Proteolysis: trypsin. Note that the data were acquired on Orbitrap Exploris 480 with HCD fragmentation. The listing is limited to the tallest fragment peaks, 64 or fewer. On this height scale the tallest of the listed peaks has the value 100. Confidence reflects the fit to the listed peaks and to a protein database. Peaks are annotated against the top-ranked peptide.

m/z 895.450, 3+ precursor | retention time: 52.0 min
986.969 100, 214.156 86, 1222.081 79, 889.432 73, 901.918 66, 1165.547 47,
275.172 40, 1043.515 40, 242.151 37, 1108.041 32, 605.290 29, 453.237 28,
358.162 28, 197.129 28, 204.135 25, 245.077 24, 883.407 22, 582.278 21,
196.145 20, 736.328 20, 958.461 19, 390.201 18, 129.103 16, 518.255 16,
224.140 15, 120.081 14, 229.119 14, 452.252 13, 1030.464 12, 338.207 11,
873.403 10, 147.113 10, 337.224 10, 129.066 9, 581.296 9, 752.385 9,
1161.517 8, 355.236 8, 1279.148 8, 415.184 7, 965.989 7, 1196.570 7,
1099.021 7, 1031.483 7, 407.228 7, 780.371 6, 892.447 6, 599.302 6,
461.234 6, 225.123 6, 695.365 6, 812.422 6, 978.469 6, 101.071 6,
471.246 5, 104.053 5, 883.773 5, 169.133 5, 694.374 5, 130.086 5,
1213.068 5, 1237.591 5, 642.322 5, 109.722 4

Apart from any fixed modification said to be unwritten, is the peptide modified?
The answer is no.

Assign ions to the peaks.
101.071 -> a(1) | 104.053 -> immonium M | 120.081 -> immonium F | 129.066 -> internal-GA | 129.103 -> y(1)-H2O | 130.086 -> y(1)-NH3 | 147.113 -> y(1) | 204.135 -> y(2) | 214.156 -> a(2) | 224.140 -> b(2)-H2O | 225.123 -> b(2)-NH3 | 229.119 -> internal-LD | 242.151 -> b(2) | 245.077 -> internal-DE | 275.172 -> y(3) | 337.224 -> b(3)-H2O | 338.207 -> b(3)-NH3 | 355.236 -> b(3) | 358.162 -> internal-LDE | 390.201 -> y(4) | 415.184 -> internal-DELG | 452.252 -> b(4)-H2O | 453.237 -> b(4)-NH3 | 461.234 -> y(5) | 471.246 -> internal-ILDE | 518.255 -> y(6) | 581.296 -> b(5)-H2O | 582.278 -> b(5)-NH3 | 599.302 -> b(5) | 605.290 -> y(7) | 694.374 -> b(6)-H2O | 695.365 -> b(6)-NH3 | 736.328 -> y(8) | 752.385 -> b(7)-NH3 | 780.371 -> y(14)++ | 873.403 -> y(16)++ | 883.407 -> y(9) | 889.432 -> prec-H2O+++ | 892.447 -> b(16)-H2O++ | 901.918 -> y(17)++ | 958.461 -> y(18)++ | 965.989 -> b(17)-H2O++ | 978.469 -> y(19)-NH3++ | 986.969 -> y(19)++ | 1030.464 -> y(10) | 1043.515 -> y(20)++ | 1099.021 -> y(21)-H2O++ | 1108.041 -> y(21)++ | 1161.517 -> y(11) | 1165.547 -> y(22)++ | 1196.570 -> b(22)-H2O++ | 1213.068 -> y(23)-H2O++ | 1222.081 -> y(23)++

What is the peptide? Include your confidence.
QILDELGIGGERLEMFFMSGADAGK
Confidence in the match: 90%